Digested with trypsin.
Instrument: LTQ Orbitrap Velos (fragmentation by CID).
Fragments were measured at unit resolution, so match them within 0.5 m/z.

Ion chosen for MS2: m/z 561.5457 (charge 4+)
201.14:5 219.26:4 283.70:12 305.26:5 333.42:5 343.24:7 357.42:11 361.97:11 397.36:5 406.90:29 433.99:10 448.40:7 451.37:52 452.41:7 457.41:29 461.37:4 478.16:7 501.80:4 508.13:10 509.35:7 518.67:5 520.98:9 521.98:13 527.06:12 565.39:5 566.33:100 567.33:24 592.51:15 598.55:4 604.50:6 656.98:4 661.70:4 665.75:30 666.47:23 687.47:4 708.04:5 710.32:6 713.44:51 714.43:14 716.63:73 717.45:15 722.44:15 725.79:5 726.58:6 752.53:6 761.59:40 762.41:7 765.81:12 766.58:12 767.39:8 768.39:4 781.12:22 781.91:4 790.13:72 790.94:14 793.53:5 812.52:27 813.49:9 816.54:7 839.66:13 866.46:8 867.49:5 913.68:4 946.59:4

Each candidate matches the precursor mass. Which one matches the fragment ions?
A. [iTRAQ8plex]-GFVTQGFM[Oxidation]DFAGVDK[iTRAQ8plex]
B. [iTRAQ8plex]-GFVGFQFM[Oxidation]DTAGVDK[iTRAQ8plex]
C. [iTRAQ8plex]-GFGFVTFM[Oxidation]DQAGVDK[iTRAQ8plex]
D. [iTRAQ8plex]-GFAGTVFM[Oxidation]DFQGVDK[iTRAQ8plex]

Selected: C, [iTRAQ8plex]-GFGFVTFM[Oxidation]DQAGVDK[iTRAQ8plex]. Compare the matched b and y ions: 12 for A, 14 for B, 20 for C and 9 for D.

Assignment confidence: firm
Annotation:
283.70: y2(2+) or b3(2+)
357.42: b4(2+)
361.97: y4(2+)
397.36: y5(2+)
406.90: b5(2+)
451.37: y1
452.41: y1 M+1
457.41: b6(2+)
461.37: y6(2+)
521.98: b7-H2O(2+)
566.33: y2 or b3
592.51: y8(2+)
604.50: b8(2+)
665.75: y9(2+)
713.44: b4
714.43: b4 M+1
716.63: y10(2+)
722.44: y4
761.59: b11(2+)
765.81: y11(2+)
781.12: b12-H2O(2+)
790.13: b12(2+)
793.53: y5
812.52: b5
813.49: b5 M+1
839.66: y12(2+) or b13(2+)